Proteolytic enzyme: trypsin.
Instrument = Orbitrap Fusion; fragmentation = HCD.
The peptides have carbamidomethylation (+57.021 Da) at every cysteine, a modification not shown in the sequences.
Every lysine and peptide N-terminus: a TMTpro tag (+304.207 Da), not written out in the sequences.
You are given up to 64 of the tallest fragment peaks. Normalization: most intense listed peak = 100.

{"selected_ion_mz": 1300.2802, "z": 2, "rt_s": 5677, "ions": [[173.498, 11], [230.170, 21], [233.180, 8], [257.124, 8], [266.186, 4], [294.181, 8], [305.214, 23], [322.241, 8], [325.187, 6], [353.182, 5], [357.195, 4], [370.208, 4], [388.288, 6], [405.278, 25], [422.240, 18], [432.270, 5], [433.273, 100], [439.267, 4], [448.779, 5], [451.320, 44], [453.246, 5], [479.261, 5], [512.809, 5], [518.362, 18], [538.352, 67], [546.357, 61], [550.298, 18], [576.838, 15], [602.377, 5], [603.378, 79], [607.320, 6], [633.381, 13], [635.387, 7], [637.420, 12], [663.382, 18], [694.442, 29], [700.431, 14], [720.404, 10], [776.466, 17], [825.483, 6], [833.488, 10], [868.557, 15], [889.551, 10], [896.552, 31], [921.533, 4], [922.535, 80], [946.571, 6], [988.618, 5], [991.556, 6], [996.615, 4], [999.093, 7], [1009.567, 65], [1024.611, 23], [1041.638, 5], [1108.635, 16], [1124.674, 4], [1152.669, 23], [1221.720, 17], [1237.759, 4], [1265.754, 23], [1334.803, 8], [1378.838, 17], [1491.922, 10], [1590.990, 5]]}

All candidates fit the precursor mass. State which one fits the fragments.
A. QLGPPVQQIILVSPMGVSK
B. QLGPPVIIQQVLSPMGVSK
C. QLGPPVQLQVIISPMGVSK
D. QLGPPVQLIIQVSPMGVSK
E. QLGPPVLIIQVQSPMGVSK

A.

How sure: confident, 99%
Fragment ions:
433.273,b1+
922.535,y6+
603.378,b3+
538.352,y2+
1009.567,y7+
546.357,b2+
451.320,y1+
896.552,b6+
694.442,y4+
405.278,a1+
1024.611,b7+
1265.754,b9+
305.214,intact tag
1152.669,b8+
518.362,a2+
422.240,int(PPVQ)
550.298,int(PPVQQ)
663.382,int(PPVQQI)
1221.720,y9+
1378.838,b10+
1108.635,y8+
868.557,a6+
700.431,b4+
637.420,y3+
1491.922,b11+
1334.803,y10+
294.181,int(PPV)
257.124,int(QQ)
999.093,y16++
325.187,int(PVQ)
991.556,y7-H2O+
825.483,y5+
453.246,int(PVQQ)
1590.990,b12+
1124.674,a8+
1237.759,a9+
370.208,int(QQI)
996.615,a7+